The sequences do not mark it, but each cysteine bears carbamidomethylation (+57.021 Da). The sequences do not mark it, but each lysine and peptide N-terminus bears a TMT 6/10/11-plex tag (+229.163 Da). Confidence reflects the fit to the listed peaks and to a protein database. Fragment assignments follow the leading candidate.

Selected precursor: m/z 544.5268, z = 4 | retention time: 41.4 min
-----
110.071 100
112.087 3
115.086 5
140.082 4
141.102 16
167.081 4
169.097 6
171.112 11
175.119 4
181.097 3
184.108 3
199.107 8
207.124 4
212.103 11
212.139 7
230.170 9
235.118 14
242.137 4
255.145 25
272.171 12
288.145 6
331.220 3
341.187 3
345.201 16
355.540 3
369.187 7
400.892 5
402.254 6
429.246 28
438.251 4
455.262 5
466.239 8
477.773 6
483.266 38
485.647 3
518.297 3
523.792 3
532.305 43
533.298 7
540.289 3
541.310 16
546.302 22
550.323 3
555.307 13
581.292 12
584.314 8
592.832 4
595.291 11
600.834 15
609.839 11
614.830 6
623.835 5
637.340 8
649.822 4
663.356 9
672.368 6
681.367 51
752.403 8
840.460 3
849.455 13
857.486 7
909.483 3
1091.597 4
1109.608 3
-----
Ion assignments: 175.119 y1 +R, 272.171 y2 +P, 483.266 y4 +PN, 242.137 y4^2, 584.314 y5 +T, 681.367 y6 +P, 341.187 y6^2, 752.403 y7 +A, 849.455 y8 +P, 331.220 b1 +T, 402.254 b2 +A, 533.298 b3 +M, 345.201 b4^2 +R, 595.291 b8^2, 255.145 y2-NH3, 369.187 y3-NH3, 466.239 y4-NH3, 663.356 y6-H2O, 672.368 b4-NH3, 857.486 b6-H3PO4, 429.246 b6-H3PO4^2, 477.773 b7-H3PO4^2, 1091.597 b8-H3PO4, 546.302 b8-H3PO4^2, 614.830 b9-H3PO4^2, 141.102 int PA-CO, 169.097 int PA, 171.112 int PT-CO, 181.097 int PT-H2O, 184.108 int PN-CO, 199.107 int PT, 207.124 int PH-CO, 212.103 int PN, 235.118 int PH, 110.071 Imm-H, 112.087 Imm-R-NH3, 230.170 whole tag
Proposed peptides:
#1 TAMRVS(ph)PHHPAPTPNPR	99%
Explained intensity: 72% | Bonds covered: 12 of 16 | Measured neutral mass: 2174.078 Da | Order taken from the database: V5-H8, P14-N15

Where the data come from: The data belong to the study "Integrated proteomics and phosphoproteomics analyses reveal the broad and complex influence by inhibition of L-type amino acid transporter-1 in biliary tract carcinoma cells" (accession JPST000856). The biological source of the sample is Homo sapiens. Recorded for this sample: strain: HuCCT1; material: biliary tract cancer cells; extract: IMAC phosphopeptide enrichment. Enzyme: trypsin. The instrument used was Q Exactive.